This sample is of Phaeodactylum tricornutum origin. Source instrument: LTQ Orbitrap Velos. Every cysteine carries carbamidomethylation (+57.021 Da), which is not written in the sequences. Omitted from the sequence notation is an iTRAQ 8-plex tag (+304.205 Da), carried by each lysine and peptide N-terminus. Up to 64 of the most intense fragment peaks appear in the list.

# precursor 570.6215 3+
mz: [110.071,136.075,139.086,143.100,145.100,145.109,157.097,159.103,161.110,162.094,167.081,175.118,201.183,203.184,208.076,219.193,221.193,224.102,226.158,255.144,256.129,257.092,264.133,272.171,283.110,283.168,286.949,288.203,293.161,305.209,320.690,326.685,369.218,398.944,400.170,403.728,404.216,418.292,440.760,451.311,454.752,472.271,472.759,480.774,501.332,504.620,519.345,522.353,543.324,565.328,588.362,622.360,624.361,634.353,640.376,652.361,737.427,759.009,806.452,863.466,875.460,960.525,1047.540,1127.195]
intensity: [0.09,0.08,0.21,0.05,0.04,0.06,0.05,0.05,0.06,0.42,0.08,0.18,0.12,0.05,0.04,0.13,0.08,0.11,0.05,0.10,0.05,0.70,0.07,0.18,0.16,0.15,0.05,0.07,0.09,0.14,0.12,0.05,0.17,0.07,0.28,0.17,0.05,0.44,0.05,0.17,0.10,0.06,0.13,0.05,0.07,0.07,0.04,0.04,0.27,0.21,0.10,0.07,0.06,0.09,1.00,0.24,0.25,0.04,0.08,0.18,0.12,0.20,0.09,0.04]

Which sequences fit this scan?
LM[Oxidation]SPGS[Phospho]PPSAIPR (firm)

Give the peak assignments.
175.118	y1
255.144	y2-NH3
256.129	int. PSA
272.171	y2
305.209	tag ion
320.690	y6++
369.218	y7++
403.728	y8-H3PO4++
418.292	b1
501.332	b2-CH4SO
543.324	y5
565.328	b2
588.362	b3-CH4SO
622.360	y6-H2O
624.361	a3
634.353	b3-H2O
640.376	y6
652.361	b3
737.427	y7
863.466	y9-H3PO4
875.460	b6-H3PO4
960.525	y10-H3PO4
1047.540	y11-H3PO4